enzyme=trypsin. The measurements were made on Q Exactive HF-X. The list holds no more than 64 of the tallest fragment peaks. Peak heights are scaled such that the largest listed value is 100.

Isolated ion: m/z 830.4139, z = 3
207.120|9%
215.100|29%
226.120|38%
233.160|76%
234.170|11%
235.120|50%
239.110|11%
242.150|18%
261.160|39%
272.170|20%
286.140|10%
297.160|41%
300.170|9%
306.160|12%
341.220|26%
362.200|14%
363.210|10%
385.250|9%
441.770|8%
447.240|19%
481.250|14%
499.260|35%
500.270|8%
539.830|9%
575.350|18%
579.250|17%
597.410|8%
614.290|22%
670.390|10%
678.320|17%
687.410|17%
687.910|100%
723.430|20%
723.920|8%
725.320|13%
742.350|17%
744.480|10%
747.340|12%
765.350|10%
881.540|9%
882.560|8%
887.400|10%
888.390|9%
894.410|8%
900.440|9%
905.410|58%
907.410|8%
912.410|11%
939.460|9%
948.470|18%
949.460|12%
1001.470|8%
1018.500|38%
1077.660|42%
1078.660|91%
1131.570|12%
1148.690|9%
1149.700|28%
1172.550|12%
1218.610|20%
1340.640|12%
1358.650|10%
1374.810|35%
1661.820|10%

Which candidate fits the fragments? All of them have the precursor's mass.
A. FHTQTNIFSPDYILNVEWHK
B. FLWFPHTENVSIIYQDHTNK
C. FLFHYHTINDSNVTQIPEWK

Final answer: B, FLWFPHTENVSIIYQDHTNK. b and y ions matched to peaks: 0 for A, 14 for B and 1 for C.

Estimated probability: 99%
What each peak is: [(905.410, "y7"), (261.160, "b2"), (1018.500, "y8"), (499.260, "y4"), (614.290, "y5"), (1218.610, "y10"), (447.240, "b3"), (948.470, "y16^2"), (742.350, "y6"), (579.250, "internal PHTEN"), (678.320, "internal PHTENV"), (481.250, "y4-H2O"), (362.200, "y3"), (725.320, "y6-NH3"), (1131.570, "y9"), (1172.550, "b9"), (1340.640, "b11-H2O"), (887.400, "y7-H2O"), (1661.820, "y14"), (1358.650, "b11"), (888.390, "y7-NH3"), (939.460, "y16-H2O^2"), (1001.470, "y8-NH3")]